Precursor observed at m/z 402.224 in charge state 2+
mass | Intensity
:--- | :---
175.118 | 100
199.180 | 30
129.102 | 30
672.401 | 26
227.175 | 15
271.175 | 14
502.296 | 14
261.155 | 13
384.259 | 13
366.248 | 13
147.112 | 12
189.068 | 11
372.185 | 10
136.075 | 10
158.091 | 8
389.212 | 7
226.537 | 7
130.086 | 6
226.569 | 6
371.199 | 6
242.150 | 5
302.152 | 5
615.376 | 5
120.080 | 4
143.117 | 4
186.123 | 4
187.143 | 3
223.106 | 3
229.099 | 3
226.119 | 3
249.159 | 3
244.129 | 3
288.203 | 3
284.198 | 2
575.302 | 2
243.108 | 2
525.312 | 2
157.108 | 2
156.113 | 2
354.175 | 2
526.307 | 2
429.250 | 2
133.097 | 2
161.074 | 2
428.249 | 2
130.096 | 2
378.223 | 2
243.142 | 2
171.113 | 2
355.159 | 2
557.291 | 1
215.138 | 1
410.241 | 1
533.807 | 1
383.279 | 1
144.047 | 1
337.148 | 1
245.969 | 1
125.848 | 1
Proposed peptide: MGLIQNK
Certainty: confident, 99%
Modified residues: none; From protein: Nicotinate-nucleotide--dimethylbenzimidazole phosphoribosyltransferase (cobT, H9UE14); Residues: 38-44; Neutral mass: 802.433 Da; Stretches of unproven order: none
Fragment matches:
m/z 129.102: y1-H2O
m/z 672.401: y6
m/z 502.296: y4
m/z 261.155: y2
m/z 147.112: y1
m/z 189.068: b2
m/z 372.185: y3-NH3
m/z 389.212: y3
m/z 130.086: y1-NH3
m/z 371.199: y3-H2O
m/z 302.152: b3
m/z 615.376: y5
m/z 244.129: y2-NH3
m/z 284.198: internal-GLI
m/z 161.074: a2
m/z 243.142: y2-H2O

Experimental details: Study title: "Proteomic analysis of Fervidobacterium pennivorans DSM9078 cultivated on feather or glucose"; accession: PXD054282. The analysed material came from Fervidobacterium pennivorans DSM 9078. Sample details: strain: DSM 9078; genome: CP003260. The enzyme used for digestion was trypsin. Instrument | Orbitrap Exploris 480.